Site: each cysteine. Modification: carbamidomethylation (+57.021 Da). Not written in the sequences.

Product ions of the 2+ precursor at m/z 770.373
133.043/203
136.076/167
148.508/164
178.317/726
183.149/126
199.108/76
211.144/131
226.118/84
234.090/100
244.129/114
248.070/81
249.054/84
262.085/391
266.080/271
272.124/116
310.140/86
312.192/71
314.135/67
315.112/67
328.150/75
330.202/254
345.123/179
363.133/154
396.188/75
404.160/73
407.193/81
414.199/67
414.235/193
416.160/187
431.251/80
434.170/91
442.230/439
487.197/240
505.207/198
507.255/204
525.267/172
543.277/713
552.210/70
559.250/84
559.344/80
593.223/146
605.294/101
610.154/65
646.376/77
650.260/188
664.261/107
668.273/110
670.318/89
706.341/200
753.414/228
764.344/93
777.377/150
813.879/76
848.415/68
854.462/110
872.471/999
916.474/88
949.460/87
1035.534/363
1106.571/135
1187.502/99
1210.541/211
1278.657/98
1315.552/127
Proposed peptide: TCTAAYPESKTPLT
Est. probability: 99%
PTMs: only the fixed ones | Elemental formula: C66H106N16O24S | Calculated monoisotopic mass: 1538.7287 Da | Matched intensity: 63% | Cleavages seen: 9 of 13 | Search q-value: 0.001 | From protein: Immunoglobulin heavy constant alpha 1 (IGHA1, P01876) | Residues: 203-216 | Species: Homo sapiens
Fragment matches: 872.471: y8 | 543.277: internal PESKT | 442.230: internal PESK | 262.085: b2 | 1035.534: y9 | 330.202: y3 | 487.197: b5-H2O | 1210.541: b11 | 133.043: imm(C(cam)) | 505.207: b5 | 414.235: internal SKTP | 650.260: b6-H2O | 416.160: b4-H2O | 345.123: b3-H2O | 136.076: imm(Y) | 363.133: b3 | 1106.571: y10 | 211.144: internal PL | 183.149: internal PL-CO | 244.129: internal TAA | 668.273: b6 | 854.462: y8-H2O | 234.090: a2 | 1278.657: y12 | 434.170: b4 | 226.118: internal TAA-H2O | 407.193: internal TAAY | 559.344: y5 | 431.251: y4 | 646.376: y6 | 199.108: internal TP | 404.160: internal CTAA | 312.192: y3-H2O | 314.135: internal PES

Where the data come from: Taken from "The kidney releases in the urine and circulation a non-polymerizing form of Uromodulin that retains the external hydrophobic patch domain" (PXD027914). The sample comes from Homo sapiens. Recorded for this sample: method: Orbitrap Fusion Lumos, chymotrypsin digest, EThcD. Enzyme: chymotrypsin. The experiment used HCD for fragmentation.